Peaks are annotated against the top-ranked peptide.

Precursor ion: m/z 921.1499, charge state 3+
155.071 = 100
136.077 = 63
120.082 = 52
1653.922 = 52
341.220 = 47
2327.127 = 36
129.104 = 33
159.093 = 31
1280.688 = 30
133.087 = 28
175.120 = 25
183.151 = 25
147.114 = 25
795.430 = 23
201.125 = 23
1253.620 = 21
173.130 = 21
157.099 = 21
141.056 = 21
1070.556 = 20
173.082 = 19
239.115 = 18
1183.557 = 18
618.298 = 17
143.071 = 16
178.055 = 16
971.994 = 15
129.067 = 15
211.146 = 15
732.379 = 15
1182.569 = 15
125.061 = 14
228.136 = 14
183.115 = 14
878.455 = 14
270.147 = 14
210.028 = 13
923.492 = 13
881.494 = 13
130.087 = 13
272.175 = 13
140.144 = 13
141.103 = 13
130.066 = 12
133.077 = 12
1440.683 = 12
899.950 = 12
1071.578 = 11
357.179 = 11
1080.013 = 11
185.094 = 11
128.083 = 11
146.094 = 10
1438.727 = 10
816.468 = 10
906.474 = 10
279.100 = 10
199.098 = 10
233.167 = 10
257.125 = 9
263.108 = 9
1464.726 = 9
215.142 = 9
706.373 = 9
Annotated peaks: imm. F (120.082), y1-18 (129.104), y1-17 (130.087), imm. Y (136.077), y1 (147.114), b2-18 (239.115), b2 (257.125), int INL (341.220), int NLE (357.179), b13-18(2+) (732.379), y7 (795.430), y8-17 (906.474), y8 (923.492), y9 (1070.556), y11 (1280.688), b13-17 (1464.726)
Ranked matches:
1. QQMNVGTRPINLEPIFQGYIDSLK (90%)
Mods: none
Formula: C123H197N33O37S
Calculated monoisotopic mass: 2760.4269 Da
Matched intensity: 31%
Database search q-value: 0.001
From protein: Keratin, type II cytoskeletal 2 epidermal (KRT2, P35908)
Cleavage: one end was not made by the enzyme
Stretches of unproven order: M3-E13, P14-I15, G18-L23

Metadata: Taxon: Homo sapiens. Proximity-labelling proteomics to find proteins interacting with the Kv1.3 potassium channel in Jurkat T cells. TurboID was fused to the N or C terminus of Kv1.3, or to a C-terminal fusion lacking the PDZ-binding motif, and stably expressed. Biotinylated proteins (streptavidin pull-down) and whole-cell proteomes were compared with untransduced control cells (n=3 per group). Sample details: strain: Jurkat clone E6-1; material: cells; medium: RPMI-1640 with 10% FBS. Proteolytic enzyme: trypsin. Data were collected on Q Exactive. The peak lists were processed by MaxQuant, which moves fragments of known charge to their 1+ m/z.